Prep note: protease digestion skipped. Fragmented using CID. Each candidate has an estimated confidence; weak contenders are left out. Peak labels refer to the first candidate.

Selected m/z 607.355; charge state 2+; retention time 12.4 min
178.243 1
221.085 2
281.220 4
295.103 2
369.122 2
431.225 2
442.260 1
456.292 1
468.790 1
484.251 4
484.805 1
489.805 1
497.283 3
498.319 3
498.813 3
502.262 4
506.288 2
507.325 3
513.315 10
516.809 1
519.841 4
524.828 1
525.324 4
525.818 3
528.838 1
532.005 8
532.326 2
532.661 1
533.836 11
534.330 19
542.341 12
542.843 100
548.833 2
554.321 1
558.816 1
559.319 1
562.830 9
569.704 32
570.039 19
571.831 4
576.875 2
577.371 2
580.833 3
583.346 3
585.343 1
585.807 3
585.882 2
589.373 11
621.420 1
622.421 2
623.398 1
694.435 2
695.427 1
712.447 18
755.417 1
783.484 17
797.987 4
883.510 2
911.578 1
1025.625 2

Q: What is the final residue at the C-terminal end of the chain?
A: Alanine, i.e. A.

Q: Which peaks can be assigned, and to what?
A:
712.447,y6
783.484,y7
911.578,y8
456.292,y8^2+
484.805,y9^2+
1025.625,y10
513.315,y10^2+
431.225,b5
502.262,b6
755.417,b8
883.510,b9
442.260,b9^2+
506.288,b10^2+
562.830,b11^2+
484.251,b6-H2O
497.283,b10-H2O^2+
554.321,b11-NH3^2+
623.398,int PRKQL

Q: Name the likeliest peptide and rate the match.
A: STGGKAPRKQLA - 0.99

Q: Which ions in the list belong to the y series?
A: y6, y7, y8, y9 and y10.

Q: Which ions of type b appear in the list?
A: b5, b6, b8, b9, b10 and b11.